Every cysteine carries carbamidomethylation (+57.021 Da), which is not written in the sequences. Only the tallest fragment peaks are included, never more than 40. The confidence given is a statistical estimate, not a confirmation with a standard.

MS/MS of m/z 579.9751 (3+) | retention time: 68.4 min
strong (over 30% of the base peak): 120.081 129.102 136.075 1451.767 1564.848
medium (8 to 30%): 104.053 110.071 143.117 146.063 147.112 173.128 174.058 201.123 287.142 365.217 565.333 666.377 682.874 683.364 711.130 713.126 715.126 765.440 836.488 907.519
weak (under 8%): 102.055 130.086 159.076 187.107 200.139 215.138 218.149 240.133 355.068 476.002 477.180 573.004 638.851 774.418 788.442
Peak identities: 147.11 y1 +K, 218.15 y2 +A, 365.22 y3 +F, 565.33 y5 +SL, 666.38 y6 +T, 765.44 y7 +V, 836.49 y8 +A, 907.52 y9 +A, 682.87 y13++, 1451.77 y14 +S, 1564.85 y15 +L, 174.06 b1 +[Acetyl]-M, 287.14 b2 +L, 129.10 y1-H2O, 130.09 y1-NH3, 200.14 y2-H2O, 201.12 y2-NH3, 774.42 y15-NH3++, 146.06 a1, 159.08 SA internal, 102.06 Imm-E, 104.05 Imm-M, 120.08 Imm-F
Top hit: [Acetyl]-MLSAEEKAAVTSLFAK
Match probability: 0.99
Modified residues: acetylation on the N-terminus
Molecular formula: C77H128N18O25S
Precursor error: +0.9 ppm
Intensity explained: 71%
Bonds covered: 11 of 15
From protein: Hemoglobin fetal subunit beta (P02081)
Protein positions: 1-16
Protein's organism: Bos taurus
Measured neutral mass: 1736.903 Da

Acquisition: Sample organism: Mus musculus. Protease treatment was omitted before the peptides were measured. Measured on Q Exactive.